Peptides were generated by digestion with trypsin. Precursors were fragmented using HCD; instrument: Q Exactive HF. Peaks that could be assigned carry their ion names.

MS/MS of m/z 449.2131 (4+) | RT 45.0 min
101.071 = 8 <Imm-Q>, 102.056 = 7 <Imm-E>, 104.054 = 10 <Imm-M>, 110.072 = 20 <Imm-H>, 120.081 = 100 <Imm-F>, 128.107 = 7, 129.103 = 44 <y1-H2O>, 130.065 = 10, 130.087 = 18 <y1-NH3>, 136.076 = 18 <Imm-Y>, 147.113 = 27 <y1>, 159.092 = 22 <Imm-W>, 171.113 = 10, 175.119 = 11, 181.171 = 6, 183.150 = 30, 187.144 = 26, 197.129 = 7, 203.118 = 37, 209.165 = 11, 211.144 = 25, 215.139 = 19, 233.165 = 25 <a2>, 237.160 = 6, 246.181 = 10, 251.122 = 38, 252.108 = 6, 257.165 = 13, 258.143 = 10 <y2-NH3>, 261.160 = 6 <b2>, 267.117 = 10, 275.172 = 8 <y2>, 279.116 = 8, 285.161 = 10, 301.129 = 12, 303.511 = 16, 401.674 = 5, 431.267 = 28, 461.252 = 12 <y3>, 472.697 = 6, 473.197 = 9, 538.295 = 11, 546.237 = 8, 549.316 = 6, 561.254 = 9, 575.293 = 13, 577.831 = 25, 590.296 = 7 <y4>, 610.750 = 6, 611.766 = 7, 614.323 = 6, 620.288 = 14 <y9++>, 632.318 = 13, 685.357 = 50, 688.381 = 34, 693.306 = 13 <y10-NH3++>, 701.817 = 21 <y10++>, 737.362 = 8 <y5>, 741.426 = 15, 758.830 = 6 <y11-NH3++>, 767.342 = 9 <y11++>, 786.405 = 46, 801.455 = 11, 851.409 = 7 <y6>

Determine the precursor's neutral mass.
M = (m/z − 1.00728) × 4 = 1792.823 Da.

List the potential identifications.
LFMYHNHNFEWQK
Estimated probability: 99%

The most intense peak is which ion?
m/z 120.081 represents Imm-F, namely the immonium ion of phenylalanine.

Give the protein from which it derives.
Sugar phosphate isomerase/epimerase (KB449_09750, A0ABT6TEY1, Cohnella hashimotonis), residues 123 to 135.

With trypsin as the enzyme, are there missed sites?
Missed sites: 0.

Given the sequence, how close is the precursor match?
The calculated m/z is 449.2109, so the error is +5.0 ppm.